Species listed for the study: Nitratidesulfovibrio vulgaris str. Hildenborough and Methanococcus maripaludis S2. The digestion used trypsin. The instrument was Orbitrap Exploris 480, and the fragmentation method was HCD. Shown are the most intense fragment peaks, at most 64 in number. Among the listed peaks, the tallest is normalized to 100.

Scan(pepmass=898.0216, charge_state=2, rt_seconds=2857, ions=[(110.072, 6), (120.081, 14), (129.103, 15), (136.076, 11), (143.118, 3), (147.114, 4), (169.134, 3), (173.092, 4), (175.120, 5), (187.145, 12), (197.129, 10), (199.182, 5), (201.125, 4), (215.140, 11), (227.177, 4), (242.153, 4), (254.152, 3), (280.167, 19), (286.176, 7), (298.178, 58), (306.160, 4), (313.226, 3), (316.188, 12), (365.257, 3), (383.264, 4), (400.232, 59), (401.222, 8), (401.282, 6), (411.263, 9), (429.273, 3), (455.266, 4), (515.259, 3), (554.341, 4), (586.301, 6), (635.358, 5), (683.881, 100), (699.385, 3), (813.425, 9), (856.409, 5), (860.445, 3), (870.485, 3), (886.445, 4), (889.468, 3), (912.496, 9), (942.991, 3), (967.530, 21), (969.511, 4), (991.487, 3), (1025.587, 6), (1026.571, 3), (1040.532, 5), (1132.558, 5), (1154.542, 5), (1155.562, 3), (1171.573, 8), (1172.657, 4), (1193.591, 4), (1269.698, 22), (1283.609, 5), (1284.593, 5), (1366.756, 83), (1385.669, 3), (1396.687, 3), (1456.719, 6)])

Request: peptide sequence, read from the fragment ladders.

With m/z 898.0216 and charge 2+, the precursor has a neutral mass of 1794.029 Da.

y ladder as read from the C-terminus, with water plus a proton (19.018) as the base:
y1 175.120: +156.102 = R
y ion 400.232: +225.112 = a mass that would fit P + Q
y ion 515.259: +115.027 = D
y ion 586.301: +71.042 = A
y ion 699.385: +113.084 = L/I
y ion 813.425: +114.040 = N
y ion 912.496: +99.071 = V
y ion 1025.587: +113.091 = L/I
y ion 1172.657: +147.070 = F
y ion 1269.698: +97.041 = P
y ion 1366.756: +97.058 = P
Gap from the last y ion to MH+: 428.28 = an unresolved gap

b-ion ladder, read starting at the N-terminus, from a single proton (1.007):
b2 215.140: +214.133 = a mass that would fit L/I + T
b3 316.188: +101.048 = T
b4 429.273: +113.085 = L/I

These singly charged ions give only part of the sequence: <gap 214.133>TLPPFLVNLAD<gap 225.112>R. Any L could be I.

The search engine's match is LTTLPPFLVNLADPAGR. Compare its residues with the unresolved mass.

LT accounts for the 214.133 gap (calc. 214.132).
PAG accounts for the 225.112 gap (calc. 225.111).
The whole peptide comes to 1794.004 Da, against 1794.029 measured.

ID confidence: 0.90
Fragment ions: y13^2 (683.881); y13 (1366.756); y4 (400.232); b3-18 (298.178); y12 (1269.698); immonium F (120.081); b3 (316.188); a2 (187.145); b2 (215.140); b2-18 (197.129); b4-18 (411.263); y8 (813.425); y9 (912.496); y6 (586.301); y10 (1025.587); a4 (401.282); y1 (175.120); y12^2 (635.358); y11 (1172.657); internal-LPPF (455.266); internal-PPFLV (554.341); b4 (429.273); y7 (699.385); y5 (515.259)